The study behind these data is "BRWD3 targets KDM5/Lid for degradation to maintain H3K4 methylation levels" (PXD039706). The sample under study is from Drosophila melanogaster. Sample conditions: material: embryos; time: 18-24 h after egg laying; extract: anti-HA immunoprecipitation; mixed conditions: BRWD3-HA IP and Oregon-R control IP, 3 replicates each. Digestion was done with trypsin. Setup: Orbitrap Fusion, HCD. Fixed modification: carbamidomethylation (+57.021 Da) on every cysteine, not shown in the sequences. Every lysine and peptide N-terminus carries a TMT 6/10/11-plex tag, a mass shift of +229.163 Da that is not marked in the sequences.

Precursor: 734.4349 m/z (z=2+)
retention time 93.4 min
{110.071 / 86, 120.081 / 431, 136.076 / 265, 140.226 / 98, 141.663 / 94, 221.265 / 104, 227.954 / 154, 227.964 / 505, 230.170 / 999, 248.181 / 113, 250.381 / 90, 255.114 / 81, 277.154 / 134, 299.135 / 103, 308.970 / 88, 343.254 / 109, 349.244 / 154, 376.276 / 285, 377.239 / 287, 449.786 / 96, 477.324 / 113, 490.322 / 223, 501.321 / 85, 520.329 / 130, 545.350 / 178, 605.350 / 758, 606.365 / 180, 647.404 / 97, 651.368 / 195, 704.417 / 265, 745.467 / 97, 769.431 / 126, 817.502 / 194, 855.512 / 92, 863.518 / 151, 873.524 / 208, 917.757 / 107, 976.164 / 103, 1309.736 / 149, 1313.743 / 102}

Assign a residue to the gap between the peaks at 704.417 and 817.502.
Here the gap is 113.085, a match for leucine or isoleucine (L/I) with its residue mass of 113.084.

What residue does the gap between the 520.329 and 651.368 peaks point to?
Measured gap 131.039 versus residue mass 131.040: a match to methionine (M).

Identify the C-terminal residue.
Lysine, written K.

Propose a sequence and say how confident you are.
FLDVLMSGK 99%

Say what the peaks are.
intact tag 230.170; b3 605.350; F immonium 120.081; b1 377.239; y1 376.276; b4 704.417; b2 490.322; y4 651.368; b5 817.502; a1 349.244; y6 863.518; y3 520.329

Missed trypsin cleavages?
None.